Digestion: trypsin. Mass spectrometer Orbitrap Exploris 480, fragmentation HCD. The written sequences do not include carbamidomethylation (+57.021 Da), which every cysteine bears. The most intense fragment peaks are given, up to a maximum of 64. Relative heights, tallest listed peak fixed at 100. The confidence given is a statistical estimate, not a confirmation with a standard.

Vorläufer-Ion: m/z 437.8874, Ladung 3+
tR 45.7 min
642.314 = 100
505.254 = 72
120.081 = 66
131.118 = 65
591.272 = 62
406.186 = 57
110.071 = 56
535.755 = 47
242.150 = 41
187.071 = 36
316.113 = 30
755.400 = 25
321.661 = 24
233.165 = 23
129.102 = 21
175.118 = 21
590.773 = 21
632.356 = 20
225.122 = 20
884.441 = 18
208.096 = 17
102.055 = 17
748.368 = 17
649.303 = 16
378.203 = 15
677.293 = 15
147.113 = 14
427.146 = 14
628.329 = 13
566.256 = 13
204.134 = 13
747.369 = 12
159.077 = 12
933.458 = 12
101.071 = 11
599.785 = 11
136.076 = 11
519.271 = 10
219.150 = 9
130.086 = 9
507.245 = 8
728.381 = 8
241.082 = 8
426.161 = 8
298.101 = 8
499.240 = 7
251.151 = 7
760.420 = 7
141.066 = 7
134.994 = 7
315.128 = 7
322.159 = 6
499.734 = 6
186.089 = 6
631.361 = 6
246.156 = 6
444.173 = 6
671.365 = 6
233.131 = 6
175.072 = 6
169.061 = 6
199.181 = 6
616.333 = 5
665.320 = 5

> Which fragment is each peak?
175.12 (y1); 246.16 (y2); 406.19 (y3); 505.25 (y4); 642.31 (y5); 321.66 (y5^2); 755.40 (y6); 378.20 (y6^2); 884.44 (y7); 507.25 (y8^2); 535.76 (y9^2); 599.79 (y10^2); 242.15 (b2); 591.27 (y10-NH3^2); 225.12 (b2-NH3); 159.08 (internal-GE-CO); 169.06 (internal-GE-H2O); 187.07 (internal-GE); 251.15 (internal-IH); 298.10 (internal-GEE-H2O); 315.13 (internal-QGE); 316.11 (internal-GEE); 444.17 (internal-QGEE); 101.07 (immonium Q); 102.06 (immonium E); 110.07 (immonium H)

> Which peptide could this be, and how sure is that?
IQGEEIHVCAR (confident)

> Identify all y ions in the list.
y1, y2, y3, y4, y5, y6, y7, y8, y9 and y10.

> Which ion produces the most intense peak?
That's y5 at m/z 642.314, in other words the last 5 residues (HVCAR), charge 1+.

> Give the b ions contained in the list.
b2.